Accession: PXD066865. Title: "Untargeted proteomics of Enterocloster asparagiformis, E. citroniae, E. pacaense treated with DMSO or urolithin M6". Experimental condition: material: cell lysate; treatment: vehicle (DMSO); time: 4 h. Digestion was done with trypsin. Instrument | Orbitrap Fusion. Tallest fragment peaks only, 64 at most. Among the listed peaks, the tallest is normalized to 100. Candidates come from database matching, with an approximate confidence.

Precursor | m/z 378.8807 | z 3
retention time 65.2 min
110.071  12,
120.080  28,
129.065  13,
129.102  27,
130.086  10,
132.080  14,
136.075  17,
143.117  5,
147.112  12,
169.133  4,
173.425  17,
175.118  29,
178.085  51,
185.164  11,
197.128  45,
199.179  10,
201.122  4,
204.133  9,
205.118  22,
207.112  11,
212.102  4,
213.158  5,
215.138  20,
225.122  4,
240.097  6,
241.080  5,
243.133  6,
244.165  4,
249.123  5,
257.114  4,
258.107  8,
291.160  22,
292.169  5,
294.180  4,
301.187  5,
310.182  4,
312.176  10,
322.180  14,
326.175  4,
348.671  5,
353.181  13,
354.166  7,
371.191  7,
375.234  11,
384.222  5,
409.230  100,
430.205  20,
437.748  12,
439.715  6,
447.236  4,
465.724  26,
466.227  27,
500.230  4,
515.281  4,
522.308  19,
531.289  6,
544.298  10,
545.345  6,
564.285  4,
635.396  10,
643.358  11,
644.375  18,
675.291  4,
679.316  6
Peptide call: EIQEIIPHR, probability 99%
Mods: none
Matched intensity: 33%
Bonds covered: 7 of 8
Neutral mass: 1133.620 Da
Stretches of unproven order: E1-I2
Peak assignments: 175.12 = y1 | 312.18 = y2 | 409.23 = y3 | 205.12 = y3(2+) | 522.31 = y4 | 635.40 = y5 | 243.13 = b2 | 371.19 = b3 | 500.23 = b4 | 437.75 = y7-H2O(2+) | 225.12 = b2-H2O | 353.18 = b3-H2O | 354.17 = b3-NH3 | 215.14 = a2 | 110.07 = immonium H